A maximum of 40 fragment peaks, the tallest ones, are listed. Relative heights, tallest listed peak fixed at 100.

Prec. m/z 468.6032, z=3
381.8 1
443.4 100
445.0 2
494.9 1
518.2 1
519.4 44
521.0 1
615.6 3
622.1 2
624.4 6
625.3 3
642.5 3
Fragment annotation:
- 642.5: y5
- 443.4: y7++ +SR
- 519.4: b2 +[TMTpro]-VD
- 615.6: b8++
- 624.4: y5-H2O
Sequence: [TMTpro]-VDSRPEIQR (0.99)
Modified residues: a TMTpro tag on the N-terminus
Chemical formula: C53[13C]7H103N17[15N]2O19
Theoretical neutral mass: 1402.7853 Da
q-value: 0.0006
Peptide ends: one end was not made by the enzyme
Stretches of unproven order: V1-D2, S3-R4, P5-Q8

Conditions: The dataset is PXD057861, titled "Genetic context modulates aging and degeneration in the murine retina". The sample was taken from Mus musculus. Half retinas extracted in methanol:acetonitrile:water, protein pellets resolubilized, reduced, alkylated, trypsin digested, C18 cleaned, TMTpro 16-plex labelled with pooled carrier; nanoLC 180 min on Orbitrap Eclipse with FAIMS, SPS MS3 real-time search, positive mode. Digested with trypsin. Instrument: Orbitrap Eclipse, CID. Fragment tolerance: 0.5 m/z.